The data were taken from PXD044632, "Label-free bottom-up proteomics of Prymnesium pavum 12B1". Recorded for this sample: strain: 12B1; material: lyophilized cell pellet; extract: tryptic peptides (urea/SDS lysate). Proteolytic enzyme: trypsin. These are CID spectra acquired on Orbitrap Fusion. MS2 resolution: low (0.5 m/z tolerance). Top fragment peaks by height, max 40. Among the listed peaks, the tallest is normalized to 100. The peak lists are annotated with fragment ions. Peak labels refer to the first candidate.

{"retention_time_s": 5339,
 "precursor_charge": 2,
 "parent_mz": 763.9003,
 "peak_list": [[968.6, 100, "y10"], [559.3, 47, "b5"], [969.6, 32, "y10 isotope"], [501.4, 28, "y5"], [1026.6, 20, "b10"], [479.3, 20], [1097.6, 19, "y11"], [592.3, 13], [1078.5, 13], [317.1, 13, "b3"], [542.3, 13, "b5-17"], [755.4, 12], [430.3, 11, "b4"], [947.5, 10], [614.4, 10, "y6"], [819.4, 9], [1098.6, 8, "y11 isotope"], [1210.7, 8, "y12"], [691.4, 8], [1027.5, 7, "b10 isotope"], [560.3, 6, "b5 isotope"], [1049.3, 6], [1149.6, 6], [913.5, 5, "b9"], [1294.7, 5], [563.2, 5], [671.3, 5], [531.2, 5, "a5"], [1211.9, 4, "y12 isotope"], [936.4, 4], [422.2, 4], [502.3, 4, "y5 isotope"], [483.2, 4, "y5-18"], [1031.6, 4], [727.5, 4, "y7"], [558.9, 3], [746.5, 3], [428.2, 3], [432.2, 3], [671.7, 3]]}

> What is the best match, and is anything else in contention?
1. NAMLEPGSLLPTGAR (99%)